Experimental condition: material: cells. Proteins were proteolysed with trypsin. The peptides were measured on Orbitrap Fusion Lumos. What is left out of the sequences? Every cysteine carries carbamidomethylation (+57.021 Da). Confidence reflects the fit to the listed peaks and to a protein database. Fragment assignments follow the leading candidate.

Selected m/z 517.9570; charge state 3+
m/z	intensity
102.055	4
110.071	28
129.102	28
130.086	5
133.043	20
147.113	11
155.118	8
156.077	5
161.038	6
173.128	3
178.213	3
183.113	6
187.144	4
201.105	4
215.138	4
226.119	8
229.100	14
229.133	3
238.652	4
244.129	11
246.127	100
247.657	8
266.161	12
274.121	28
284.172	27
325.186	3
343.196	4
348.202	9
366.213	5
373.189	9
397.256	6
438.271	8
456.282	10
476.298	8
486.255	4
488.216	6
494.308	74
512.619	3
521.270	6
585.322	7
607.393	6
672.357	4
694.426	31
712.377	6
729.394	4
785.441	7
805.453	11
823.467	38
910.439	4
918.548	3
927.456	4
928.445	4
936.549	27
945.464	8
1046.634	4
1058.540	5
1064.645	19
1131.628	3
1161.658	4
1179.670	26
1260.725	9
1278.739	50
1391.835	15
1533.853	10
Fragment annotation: 147.113 is y1 | 284.172 is y2 | 397.256 is y3 | 494.308 is y4 | 247.657 is y4++ | 607.393 is y5 | 694.426 is y6 | 823.467 is y7 | 936.549 is y8 | 1064.645 is y9 | 1179.670 is y10 | 1278.739 is y11 | 1391.835 is y12 | 274.121 is b2 | 373.189 is b3 | 488.216 is b4 | 729.394 is b6 | 945.464 is b8 | 129.102 is y1-H2O | 130.086 is y1-NH3 | 266.161 is y2-H2O | 476.298 is y4-H2O | 805.453 is y7-H2O | 918.548 is y8-H2O | 1046.634 is y9-H2O | 1161.658 is y10-H2O | 1260.725 is y11-H2O | 927.456 is b8-H2O | 928.445 is b8-NH3 | 521.270 is b9-NH3++ | 133.043 is a1 | 246.127 is a2 | 244.129 is internal-DK | 343.196 is internal-VDK | 348.202 is internal-PLH | 456.282 is internal-LVDK | 486.255 is internal-DKLE | 102.055 is imm E | 110.071 is imm H
Top candidate: CLVDKLESLPLHK [near certain, 99%]
Modifications: only the fixed ones; Monoisotopic mass: 1550.8490 Da; Intensity explained: 83%; Bonds covered: 12 of 12; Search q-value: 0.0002; Precursor neutral mass: 1550.849 Da